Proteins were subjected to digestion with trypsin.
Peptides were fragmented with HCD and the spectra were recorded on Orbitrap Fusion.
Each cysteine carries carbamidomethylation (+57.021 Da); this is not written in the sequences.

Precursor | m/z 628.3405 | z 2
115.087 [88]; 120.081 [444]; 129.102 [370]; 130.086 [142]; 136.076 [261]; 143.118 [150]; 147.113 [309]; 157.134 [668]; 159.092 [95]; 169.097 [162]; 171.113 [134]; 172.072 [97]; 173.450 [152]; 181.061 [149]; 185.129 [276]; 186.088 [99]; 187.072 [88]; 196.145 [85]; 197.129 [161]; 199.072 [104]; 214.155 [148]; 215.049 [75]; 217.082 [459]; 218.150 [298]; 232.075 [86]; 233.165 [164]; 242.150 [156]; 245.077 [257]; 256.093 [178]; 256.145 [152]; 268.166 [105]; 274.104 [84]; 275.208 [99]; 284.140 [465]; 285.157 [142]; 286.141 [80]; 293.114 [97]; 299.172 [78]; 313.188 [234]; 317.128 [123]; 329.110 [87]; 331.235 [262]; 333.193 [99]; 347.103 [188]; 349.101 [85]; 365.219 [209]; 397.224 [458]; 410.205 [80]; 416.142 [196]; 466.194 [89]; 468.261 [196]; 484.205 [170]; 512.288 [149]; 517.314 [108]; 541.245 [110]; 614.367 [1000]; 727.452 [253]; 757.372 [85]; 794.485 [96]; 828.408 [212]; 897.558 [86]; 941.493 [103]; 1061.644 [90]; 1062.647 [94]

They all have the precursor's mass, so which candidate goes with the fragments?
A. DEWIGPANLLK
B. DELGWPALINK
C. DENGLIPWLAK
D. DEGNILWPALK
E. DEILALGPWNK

Option C. Tally of matched b and y ions: 2 for A, 2 for B, 9 for C, 6 for D and 2 for E.

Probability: 99%
Peaks accounted for:
- y1-18, 129.102
- y1-17, 130.086
- y1, 147.113
- imm(W), 159.092
- a2, 217.082
- y2, 218.150
- b2, 245.077
- int NGL, 285.157
- y5-17^2+, 299.172
- y3, 331.235
- int IPW, 397.224
- b4, 416.142
- int PWLA, 468.261
- y4, 517.314
- y5, 614.367
- y6, 727.452
- y8, 897.558